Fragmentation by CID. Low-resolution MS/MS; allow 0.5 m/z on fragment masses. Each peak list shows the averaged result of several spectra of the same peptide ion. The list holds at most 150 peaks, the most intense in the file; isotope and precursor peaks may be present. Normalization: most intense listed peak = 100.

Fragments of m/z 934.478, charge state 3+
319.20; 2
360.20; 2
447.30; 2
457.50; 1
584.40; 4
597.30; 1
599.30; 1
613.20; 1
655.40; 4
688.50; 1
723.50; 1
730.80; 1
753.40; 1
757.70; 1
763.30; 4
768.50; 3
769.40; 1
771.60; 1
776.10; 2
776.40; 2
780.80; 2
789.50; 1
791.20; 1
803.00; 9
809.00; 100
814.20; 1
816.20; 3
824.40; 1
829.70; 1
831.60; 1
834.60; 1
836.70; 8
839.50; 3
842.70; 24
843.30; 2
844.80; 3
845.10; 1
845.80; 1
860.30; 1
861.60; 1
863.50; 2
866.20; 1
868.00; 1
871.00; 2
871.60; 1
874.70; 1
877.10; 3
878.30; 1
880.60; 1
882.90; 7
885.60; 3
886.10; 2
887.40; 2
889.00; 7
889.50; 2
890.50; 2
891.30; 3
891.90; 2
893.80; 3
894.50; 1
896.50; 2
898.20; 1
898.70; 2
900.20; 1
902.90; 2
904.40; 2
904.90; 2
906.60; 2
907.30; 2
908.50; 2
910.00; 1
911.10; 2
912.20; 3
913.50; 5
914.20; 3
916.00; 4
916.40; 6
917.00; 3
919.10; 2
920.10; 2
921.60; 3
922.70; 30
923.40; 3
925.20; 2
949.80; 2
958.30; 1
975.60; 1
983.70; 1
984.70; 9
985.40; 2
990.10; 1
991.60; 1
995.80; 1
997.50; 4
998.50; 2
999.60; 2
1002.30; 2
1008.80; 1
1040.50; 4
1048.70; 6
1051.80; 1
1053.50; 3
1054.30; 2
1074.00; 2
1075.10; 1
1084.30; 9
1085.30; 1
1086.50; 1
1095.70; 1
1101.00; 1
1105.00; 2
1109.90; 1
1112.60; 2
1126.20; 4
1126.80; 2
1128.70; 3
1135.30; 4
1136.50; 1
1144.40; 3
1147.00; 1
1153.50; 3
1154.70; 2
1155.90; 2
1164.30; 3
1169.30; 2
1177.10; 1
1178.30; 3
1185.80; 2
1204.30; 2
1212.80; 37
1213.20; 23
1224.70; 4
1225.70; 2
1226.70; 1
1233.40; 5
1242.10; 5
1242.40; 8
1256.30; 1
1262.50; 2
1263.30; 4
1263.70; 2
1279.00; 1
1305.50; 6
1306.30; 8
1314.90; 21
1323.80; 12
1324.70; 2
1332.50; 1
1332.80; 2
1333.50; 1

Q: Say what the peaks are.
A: y23(3+) 809.00; y23(2+) 1212.80; y24(3+) 842.70; b25-H2O(2+) 1314.90; y13 or b25(2+) 1323.80; y19(2+) 984.70; y23-H2O(3+) 803.00; y21(2+) 1084.30; y24-H2O(3+) 836.70; b24(2+) 1242.40; y20(2+) 1048.70; y17(2+) 913.50; y24(2+) 1263.30; y12 1224.70; y4 584.40; y5 655.40; y9 997.50; y22(2+) 1164.30; y6 768.50; y11 1153.50; b23(2+) 1178.30; y7 839.50; b8-H2O 887.40; y11 M+1 1154.70; y9 M+1 998.50; y12 M+1 1225.70; y6 M+1 769.40

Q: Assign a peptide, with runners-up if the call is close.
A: EFTPC[Carbamidomethyl]AQAAFQKVVAGVASALAHKYH (0.99)